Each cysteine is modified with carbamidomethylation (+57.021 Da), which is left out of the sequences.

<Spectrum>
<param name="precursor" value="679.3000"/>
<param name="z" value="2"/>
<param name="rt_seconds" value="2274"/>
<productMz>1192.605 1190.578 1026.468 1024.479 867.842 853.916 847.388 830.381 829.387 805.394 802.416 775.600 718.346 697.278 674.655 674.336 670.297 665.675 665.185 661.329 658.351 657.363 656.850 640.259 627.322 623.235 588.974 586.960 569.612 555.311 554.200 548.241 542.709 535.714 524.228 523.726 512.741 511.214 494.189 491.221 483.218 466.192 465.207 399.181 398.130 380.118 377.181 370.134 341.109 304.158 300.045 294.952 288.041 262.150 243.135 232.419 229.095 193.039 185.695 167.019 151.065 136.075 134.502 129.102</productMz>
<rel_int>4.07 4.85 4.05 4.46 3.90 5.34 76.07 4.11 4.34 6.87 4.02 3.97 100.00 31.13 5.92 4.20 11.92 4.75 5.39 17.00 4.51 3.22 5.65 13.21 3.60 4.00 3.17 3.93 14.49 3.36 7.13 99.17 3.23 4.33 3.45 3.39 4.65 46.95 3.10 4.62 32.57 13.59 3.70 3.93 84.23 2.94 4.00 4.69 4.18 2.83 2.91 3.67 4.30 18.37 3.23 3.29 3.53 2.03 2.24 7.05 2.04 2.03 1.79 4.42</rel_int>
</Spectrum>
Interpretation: (pyro)-QDNGLEGLGNDSR (confidence 0.99)
PTMs: cyclisation to pyroglutamate on the N-terminus
Share of listed intensity explained: 74%
Protein's organism: Homo sapiens
Neutral mass: 1356.585 Da
Stretches of unproven order: Q1-N3, S12-R13
Matched peaks: y2 +SR (262.15), y3 +D (377.18), y4 +N (491.22), y5 +G (548.24), y6 +L (661.33), y7 +G (718.35), y8 +E (847.39), b3 +(pyro)-QDN (341.11), b4 +G (398.13), b5 +L (511.21), b6 +E (640.26), b7 +G (697.28), b4-H2O (380.12), b5-NH3 (494.19), b6-NH3 (623.24), a4 (370.13), a5 (483.22), prec-H2O^2 (670.30), int(LE) (243.14)

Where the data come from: Sample species: Homo sapiens. Precursors were fragmented using HCD.